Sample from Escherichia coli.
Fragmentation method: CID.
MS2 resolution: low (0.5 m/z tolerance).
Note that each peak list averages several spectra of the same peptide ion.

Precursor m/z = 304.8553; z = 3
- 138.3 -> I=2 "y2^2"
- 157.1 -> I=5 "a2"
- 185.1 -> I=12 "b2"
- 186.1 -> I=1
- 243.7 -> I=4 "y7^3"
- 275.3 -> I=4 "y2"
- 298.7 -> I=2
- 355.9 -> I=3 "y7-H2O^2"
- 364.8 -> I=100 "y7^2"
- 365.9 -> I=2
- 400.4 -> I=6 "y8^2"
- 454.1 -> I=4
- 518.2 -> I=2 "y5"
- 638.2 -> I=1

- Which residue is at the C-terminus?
  Lysine (K)

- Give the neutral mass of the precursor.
  M = (m/z − 1.00728) × 3 = 911.544 Da.

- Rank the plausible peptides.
  LAPIAGDKK
Match confidence: confident

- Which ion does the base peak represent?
  m/z 364.8 is identified as y7^2, representing the last 7 residues (PIAGDKK), charge 2+.